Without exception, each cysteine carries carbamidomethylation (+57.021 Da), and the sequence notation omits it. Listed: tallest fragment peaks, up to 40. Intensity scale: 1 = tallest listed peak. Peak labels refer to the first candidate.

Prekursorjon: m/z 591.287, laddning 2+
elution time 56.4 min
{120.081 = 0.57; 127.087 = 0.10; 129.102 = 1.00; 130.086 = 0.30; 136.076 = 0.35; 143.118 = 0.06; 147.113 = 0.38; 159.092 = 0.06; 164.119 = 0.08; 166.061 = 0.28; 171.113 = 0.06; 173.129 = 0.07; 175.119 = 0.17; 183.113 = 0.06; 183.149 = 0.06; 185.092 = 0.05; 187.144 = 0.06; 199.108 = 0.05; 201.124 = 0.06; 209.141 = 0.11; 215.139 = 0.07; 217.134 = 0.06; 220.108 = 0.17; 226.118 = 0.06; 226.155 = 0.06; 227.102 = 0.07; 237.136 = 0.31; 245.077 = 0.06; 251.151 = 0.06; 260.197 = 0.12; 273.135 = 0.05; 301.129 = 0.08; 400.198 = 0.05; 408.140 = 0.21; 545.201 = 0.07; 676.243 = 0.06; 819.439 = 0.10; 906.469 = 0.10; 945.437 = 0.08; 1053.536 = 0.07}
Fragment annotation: {"147.113": "y1 +K", "260.197": "y2 +L", "945.437": "y7", "237.136": "b2 +VH", "400.198": "b3 +Y", "129.102": "y1-H2O", "130.086": "y1-NH3", "209.141": "a2", "408.140": "YED internal", "545.201": "HYED internal", "120.081": "Imm-F", "136.076": "Imm-Y"}
Potential peptides:
#1 VHYEDMFLK (very high)
Elemental formula: C55H80N12O15S
Calculated monoisotopic mass: 1180.5587 Da
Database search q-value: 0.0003
Protein: Uncharacterized protein (TDE_0559, Q73Q84)
Order taken from the database: V1-H2, E4-F7

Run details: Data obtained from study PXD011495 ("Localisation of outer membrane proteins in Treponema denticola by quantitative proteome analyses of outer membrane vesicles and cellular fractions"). The sample was obtained from Treponema denticola ATCC 35405. Conditions of this sample: strain: ATCC 35405. Proteins were subjected to digestion with trypsin. MS/MS on Q Exactive, fragmentation by HCD.